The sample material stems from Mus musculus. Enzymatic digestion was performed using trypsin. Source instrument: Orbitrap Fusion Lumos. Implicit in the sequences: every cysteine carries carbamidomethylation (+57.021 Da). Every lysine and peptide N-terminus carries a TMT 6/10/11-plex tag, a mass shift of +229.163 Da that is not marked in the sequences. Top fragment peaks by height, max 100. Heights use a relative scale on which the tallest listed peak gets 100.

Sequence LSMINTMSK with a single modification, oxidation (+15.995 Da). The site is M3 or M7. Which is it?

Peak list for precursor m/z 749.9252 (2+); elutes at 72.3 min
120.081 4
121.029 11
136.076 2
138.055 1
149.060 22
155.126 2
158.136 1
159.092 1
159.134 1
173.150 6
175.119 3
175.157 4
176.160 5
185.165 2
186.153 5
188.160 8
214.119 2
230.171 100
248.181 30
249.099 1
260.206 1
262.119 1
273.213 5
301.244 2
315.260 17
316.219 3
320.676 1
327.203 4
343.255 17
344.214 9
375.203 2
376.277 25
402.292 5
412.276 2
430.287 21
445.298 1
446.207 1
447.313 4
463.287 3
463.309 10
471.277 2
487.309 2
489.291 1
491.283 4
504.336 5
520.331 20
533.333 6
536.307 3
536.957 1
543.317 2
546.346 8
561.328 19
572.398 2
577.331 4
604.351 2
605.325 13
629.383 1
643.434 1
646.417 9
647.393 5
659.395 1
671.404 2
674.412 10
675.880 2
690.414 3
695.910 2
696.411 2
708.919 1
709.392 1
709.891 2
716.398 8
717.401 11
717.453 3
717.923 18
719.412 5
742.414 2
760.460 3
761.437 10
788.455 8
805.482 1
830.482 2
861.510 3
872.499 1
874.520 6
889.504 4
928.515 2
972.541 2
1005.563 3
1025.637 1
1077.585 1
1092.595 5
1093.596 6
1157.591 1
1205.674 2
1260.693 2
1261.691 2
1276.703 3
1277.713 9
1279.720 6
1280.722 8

Take b3 at 561.328, b4 at 674.412 and b5 at 788.455: this evidence fits M7 and not M3. site: M7 | peptide: LSMINTM(+15.99)SK.

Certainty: 99%
Peak labels: 230.171 -> cleaved tag, 376.277 -> y1, 430.287 -> b2, 561.328 -> b3, 717.923 -> precursor-CH4SO 2+, 315.260 -> a1, 343.255 -> b1, 463.309 -> y2, 674.412 -> b4, 761.437 -> y5-CH4SO, 646.417 -> a4, 546.346 -> y3-CH4SO, 788.455 -> b5, 533.333 -> a3, 874.520 -> y6-CH4SO, 1093.596 -> y8-CH4SO iso1, 647.393 -> y4-CH4SO, 1092.595 -> y8-CH4SO, 402.292 -> a2, 889.504 -> b6, 1005.563 -> y7-CH4SO, 861.510 -> a6, 760.460 -> a5, 543.317 -> b3-H2O, 972.541 -> b7-CH4SO, 412.276 -> b2-H2O, 445.298 -> y2-H2O, 446.207 -> int. SMIN